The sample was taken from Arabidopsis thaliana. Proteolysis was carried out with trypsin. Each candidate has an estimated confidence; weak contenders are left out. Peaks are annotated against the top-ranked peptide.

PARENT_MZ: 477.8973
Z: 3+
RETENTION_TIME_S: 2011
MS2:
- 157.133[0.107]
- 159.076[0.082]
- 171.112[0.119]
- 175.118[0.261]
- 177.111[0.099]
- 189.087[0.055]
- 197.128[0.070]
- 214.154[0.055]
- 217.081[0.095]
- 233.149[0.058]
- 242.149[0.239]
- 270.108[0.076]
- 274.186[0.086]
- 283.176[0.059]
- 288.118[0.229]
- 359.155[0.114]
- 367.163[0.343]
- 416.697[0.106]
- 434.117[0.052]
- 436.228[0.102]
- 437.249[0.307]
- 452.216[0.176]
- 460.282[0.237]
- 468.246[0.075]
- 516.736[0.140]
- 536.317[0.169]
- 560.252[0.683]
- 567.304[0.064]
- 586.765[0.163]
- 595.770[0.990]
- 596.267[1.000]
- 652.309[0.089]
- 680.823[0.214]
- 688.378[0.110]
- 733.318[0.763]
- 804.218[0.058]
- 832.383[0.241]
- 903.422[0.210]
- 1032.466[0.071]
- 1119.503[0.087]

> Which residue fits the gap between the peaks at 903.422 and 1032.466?
A gap of 129.044 fits glutamate (E), residue mass 129.043.

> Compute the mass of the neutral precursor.
1430.670 Da [(m/z − 1.00728) × 3].

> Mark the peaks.
159.076 -> internal AS, 171.112 -> internal GL, 175.118 -> y1, 189.087 -> internal SE-28, 214.154 -> a3, 217.081 -> internal SE, 242.149 -> b3, 270.108 -> internal ASE-18, 288.118 -> internal ASE, 359.155 -> internal ASEA, 367.163 -> y5^2, 416.697 -> y6^2, 436.228 -> y3, 452.216 -> y7^2, 516.736 -> y8^2, 560.252 -> y9^2, 586.765 -> y10-18^2, 595.770 -> y10^2, 596.267 -> y10^2 isotope, 652.309 -> y11^2, 680.823 -> y12^2, 733.318 -> y5, 832.383 -> y6, 903.422 -> y7, 1032.466 -> y8, 1119.503 -> y9

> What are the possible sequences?
AGLASEAVHC[+57.0215]FNR
How sure: secure, 99%